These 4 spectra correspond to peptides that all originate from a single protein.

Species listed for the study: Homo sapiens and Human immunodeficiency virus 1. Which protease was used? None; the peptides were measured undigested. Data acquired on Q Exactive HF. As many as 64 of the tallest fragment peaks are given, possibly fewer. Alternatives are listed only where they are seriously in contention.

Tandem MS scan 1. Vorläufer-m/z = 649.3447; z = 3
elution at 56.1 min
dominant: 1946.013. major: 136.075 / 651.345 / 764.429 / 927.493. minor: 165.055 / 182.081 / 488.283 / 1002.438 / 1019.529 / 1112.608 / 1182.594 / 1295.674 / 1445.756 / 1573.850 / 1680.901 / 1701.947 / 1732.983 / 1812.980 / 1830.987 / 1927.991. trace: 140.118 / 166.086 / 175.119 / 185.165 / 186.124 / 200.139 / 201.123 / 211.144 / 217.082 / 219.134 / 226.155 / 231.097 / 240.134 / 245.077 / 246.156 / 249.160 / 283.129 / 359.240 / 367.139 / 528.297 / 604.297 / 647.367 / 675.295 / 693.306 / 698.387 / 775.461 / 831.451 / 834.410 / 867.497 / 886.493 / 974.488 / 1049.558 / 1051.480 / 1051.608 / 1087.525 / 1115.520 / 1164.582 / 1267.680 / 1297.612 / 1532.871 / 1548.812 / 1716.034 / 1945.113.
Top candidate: DEKKFWGKYLYEIAR [very strong, 99%]
Peak labels: 175.12 (y1), 246.16 (y2), 359.24 (y3), 488.28 (y4), 651.35 (y5), 764.43 (y6), 927.49 (y7), 528.30 (y8^2), 1112.61 (y9), 1445.76 (y11), 1573.85 (y12), 1701.95 (y13), 1830.99 (y14), 245.08 (b2), 834.41 (b6), 1019.53 (b8), 1182.59 (b9), 1295.67 (b10), 1812.98 (y14-18), 1164.58 (b9-18), 217.08 (a2), 1267.68 (a10), 1946.01 (parent), 186.12 (internal-GK), 136.08 (immonium Y)

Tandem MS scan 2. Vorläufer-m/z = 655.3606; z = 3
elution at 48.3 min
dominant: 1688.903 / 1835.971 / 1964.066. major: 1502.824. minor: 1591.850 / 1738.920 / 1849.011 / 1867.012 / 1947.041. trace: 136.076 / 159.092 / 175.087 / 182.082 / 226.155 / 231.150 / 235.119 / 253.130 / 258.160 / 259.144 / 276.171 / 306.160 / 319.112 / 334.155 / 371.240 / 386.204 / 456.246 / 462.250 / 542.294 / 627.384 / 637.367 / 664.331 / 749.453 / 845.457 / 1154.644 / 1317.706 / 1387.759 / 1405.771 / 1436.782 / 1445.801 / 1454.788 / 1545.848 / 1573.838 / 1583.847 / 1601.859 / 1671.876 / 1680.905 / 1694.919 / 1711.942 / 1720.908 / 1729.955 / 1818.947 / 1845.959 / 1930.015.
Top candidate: KFWGKYLYEIARRHP [very strong, 99%]
Peak labels: 253.13 (y2), 749.45 (y6), 1154.64 (y9), 1317.71 (y10), 1445.80 (y11), 1502.82 (y12), 1688.90 (y13), 1835.97 (y14), 276.17 (b2), 462.25 (b3), 1711.94 (b13), 1849.01 (b14), 235.12 (y2-18), 1671.88 (y13-17), 1818.95 (y14-17), 258.16 (b2-18), 259.14 (b2-17), 1694.92 (b13-17), 1964.07 (parent), 306.16 (internal-FW-28), 334.16 (internal-FW), 136.08 (immonium Y), 159.09 (immonium W)

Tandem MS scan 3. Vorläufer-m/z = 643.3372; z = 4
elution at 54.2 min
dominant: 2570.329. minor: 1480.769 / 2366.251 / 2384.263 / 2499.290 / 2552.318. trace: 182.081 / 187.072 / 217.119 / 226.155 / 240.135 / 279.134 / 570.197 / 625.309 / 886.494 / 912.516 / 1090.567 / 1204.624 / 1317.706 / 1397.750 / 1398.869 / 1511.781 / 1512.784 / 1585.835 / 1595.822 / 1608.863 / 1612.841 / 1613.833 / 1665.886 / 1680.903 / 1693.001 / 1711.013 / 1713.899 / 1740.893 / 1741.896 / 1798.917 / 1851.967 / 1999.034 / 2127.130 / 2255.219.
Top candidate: ADEKKFWGKYLYEIARRHPY [very strong, 99%]
Peak labels: 182.08 (y1), 279.13 (y2), 912.52 (y7), 1204.62 (y9), 1317.71 (y10), 1480.77 (y11), 1608.86 (y12), 1665.89 (y13), 1851.97 (y14), 2127.13 (y16), 2255.22 (y17), 2384.26 (y18), 2499.29 (y19), 187.07 (b2), 1090.57 (b9), 1999.03 (b16), 2366.25 (y18-18), 1511.78 (b12-18), 2570.33 (parent), 1512.78 (b12-18 iso1)

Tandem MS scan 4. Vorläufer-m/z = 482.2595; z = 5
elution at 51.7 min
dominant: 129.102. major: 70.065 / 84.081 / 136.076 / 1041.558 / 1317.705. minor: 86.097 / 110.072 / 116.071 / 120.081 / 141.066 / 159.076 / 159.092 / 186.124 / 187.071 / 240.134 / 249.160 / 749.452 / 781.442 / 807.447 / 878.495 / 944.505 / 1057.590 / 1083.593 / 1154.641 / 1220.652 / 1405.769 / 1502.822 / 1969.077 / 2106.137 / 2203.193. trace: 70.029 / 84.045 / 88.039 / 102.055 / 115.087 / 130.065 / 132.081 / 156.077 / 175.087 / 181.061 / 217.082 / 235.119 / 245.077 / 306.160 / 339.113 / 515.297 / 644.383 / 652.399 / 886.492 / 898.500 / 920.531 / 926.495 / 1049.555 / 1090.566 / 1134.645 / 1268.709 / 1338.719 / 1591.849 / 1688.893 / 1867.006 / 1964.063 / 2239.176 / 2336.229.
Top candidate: ADEKKFWGKYLYEIARRHP [very strong, 99%]
Peak labels: 116.07 (y1), 749.45 (y6), 878.50 (y7), 1041.56 (y8), 1154.64 (y9), 1317.71 (y10), 1502.82 (y12), 1688.89 (y13), 1964.06 (y15), 2336.23 (y18), 187.07 (b2), 1090.57 (b9), 235.12 (y2-18), 2203.19 (y17-18), 159.08 (a2), 186.12 (internal-GK), 217.08 (internal-DE-28), 245.08 (internal-DE), 70.07 (immonium P), 84.05 (immonium E-18), 84.08 (immonium K-17), 86.10 (immonium L/I), 88.04 (immonium D), 102.06 (immonium E), 110.07 (immonium H), 120.08 (immonium F), 136.08 (immonium Y), 159.09 (immonium W)

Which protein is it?
Albumin (ALB, P02769, Bos taurus).

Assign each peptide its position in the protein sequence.
ADEKKFWGKYLYEIARRHP (152-170), ADEKKFWGKYLYEIARRHPY (152-171), DEKKFWGKYLYEIAR (153-167), KFWGKYLYEIARRHP (156-170).

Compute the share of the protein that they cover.
20 of 607 amino acid residues (3%).